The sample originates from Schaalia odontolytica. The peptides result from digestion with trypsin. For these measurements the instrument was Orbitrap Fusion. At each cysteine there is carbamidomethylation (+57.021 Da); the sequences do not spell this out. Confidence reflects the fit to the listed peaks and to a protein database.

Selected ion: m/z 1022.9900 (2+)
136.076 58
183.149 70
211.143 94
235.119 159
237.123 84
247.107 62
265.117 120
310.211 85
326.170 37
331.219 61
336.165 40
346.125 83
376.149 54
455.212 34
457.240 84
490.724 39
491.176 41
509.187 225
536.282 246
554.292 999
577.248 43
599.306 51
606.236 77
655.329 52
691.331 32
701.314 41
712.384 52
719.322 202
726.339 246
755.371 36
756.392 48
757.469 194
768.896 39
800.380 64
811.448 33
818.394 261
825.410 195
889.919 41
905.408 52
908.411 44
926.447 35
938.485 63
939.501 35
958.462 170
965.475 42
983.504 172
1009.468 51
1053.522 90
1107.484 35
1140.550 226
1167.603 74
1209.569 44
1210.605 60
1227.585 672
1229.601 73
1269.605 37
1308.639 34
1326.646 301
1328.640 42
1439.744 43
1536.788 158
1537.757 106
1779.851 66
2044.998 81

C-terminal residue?
The residue is leucine or isoleucine (L/I).

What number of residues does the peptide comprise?
Its length is 19 residues.

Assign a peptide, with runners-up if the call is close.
{"YTEDPIVSSDIVGDPHTSI": "99%"}

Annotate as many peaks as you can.
136.076 [Imm-Y], 183.149 [int PI-28], 211.143 [int PI], 235.119 [int PH], 237.123 [a2], 247.107 [b2-18], 265.117 [b2], 310.211 [int PIV], 326.170 [int DPI], 336.165 [int PHT], 346.125 [int TED], 376.149 [b3-18], 455.212 [int EDPI], 457.240 [y4], 491.176 [b4-18], 509.187 [b4], 536.282 [y5-18], 554.292 [y5], 599.306 [int PIVSSD], 606.236 [b5], 691.331 [a6], 701.314 [b6-18], 719.322 [b6], 726.339 [y7], 768.896 [y15^2], 800.380 [b7-18], 818.394 [b7], 825.410 [y8], 938.485 [y9], 1053.522 [y10], 1107.484 [b10], 1140.550 [y11], 1209.569 [y12-18], 1227.585 [y12], 1308.639 [y13-18], 1326.646 [y13], 1439.744 [y14], 1536.788 [y15]

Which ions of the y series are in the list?
y4, y5, y7, y8, y9, y10, y11, y12, y13, y14 and y15.

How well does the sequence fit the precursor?
The theoretical value, m/z 1022.9891, yields a relative error of +0.9 ppm.